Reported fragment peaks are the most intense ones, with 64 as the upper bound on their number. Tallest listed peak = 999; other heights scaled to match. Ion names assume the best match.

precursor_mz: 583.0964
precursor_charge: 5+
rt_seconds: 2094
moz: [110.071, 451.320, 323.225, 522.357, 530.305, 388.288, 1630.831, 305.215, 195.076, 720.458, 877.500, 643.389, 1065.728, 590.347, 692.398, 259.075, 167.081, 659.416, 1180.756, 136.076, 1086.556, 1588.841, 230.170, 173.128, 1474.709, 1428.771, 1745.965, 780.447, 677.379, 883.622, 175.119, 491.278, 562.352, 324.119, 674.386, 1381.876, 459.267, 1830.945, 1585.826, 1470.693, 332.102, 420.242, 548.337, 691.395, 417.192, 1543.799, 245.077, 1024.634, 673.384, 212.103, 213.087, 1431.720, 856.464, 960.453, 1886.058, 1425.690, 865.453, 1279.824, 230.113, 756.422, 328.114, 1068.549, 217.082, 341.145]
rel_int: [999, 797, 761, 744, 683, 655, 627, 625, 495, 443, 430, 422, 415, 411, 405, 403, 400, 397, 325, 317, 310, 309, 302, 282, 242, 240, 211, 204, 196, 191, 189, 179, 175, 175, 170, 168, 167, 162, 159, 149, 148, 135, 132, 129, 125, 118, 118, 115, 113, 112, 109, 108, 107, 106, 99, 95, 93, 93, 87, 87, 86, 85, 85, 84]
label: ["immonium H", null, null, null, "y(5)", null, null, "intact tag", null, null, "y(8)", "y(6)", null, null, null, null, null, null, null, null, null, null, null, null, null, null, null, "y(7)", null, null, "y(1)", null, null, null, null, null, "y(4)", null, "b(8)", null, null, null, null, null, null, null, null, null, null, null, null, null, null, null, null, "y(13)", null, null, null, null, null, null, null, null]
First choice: [TMTpro]-QM[Oxidation]EK[TMTpro]DETVSDC[Carbamidomethyl]SPHIANIGR
Estimated confidence: 0.90
Next best: none in contention
Mods: a TMTpro tag on the N-terminus, oxidation on M2, a TMTpro tag on K4 and carbamidomethylation on C11; Elemental formula: C108[13C]14H201N31[15N]4O42S2; Precursor error: -0.2 ppm; Bonds covered: 8 of 19; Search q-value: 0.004; Protein match: F-actin-capping protein subunit beta (Capzb, Q5XI32); Position in protein: 196-215; Protein's organism: Rattus norvegicus; Residues the ladder does not order: Q1-T7, S9-S12, N17-G19

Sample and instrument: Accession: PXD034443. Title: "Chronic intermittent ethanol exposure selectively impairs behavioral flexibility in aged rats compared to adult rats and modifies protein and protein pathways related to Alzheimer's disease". The sample was obtained from Rattus norvegicus. Sample details: material: hippocampus; time: young adult (8 weeks old at start); tmt mix: ethanol gavage and water gavage rats; fraction: 20. Enzyme used for proteolysis: trypsin. Spectra were acquired on Q Exactive HF.